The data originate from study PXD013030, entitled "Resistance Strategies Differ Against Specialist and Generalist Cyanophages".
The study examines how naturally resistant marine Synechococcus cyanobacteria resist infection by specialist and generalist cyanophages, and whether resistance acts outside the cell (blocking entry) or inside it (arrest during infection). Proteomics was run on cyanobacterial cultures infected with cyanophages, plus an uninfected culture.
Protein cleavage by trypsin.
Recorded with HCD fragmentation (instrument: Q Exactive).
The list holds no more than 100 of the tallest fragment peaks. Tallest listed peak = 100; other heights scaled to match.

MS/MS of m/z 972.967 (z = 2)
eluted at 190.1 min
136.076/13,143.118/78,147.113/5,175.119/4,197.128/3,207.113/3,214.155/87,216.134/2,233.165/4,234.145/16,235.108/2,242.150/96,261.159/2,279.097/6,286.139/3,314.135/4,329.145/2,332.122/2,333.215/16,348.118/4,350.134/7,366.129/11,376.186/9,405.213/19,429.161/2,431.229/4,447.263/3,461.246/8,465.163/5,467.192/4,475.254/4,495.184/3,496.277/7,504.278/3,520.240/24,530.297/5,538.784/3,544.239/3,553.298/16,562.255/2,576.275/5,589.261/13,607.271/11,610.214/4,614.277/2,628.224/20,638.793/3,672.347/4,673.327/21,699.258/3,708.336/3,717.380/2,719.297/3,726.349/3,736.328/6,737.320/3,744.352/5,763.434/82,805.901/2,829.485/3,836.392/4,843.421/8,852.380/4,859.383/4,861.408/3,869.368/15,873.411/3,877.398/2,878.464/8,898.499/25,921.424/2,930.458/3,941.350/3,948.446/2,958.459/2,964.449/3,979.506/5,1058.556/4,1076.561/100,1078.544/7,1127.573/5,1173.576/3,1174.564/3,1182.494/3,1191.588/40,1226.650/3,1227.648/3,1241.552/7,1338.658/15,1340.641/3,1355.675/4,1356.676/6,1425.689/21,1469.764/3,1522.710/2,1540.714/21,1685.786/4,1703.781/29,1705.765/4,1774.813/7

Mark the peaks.
mz,ion
147.11,y1 +K
234.15,y2 +S
333.22,y3 +V
496.28,y4 +Y
553.30,y5 +G
763.43,y7 +PL
878.46,y8 +D
979.51,y9 +T
1076.56,y10 +P
538.78,y10 2+
1191.59,y11 +D
1338.66,y12 +F
1425.69,y13 +S
1540.71,y14 +D
1703.78,y15 +Y
1774.81,y16 +A
242.15,b2 +(cam)-LA
405.21,b3 +Y
520.24,b4 +D
607.27,b5 +S
869.37,b7 +FD
1182.49,b10 +PTD
216.13,y2-H2O
1058.56,y10-H2O
1173.58,y11-H2O
1174.56,y11-NH3
1522.71,y14-H2O
589.26,b5-H2O
736.33,b6-H2O
143.12,a1
214.16,a2
964.45,prec-NH3 2+
207.11,internal AY-CO
235.11,internal AY
279.10,internal YD
314.14,internal DPT
348.12,internal YDS-H2O
350.13,internal AYD
366.13,internal YDS
429.16,internal DPTD
431.23,internal PLGY
465.16,internal DSFD
530.30,internal PLGYV
136.08,immonium Y

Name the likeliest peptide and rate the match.
(cam)-LAYDSFDPTDPLGYVSK - strong

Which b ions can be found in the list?
b2, b3, b4, b5, b7 and b10.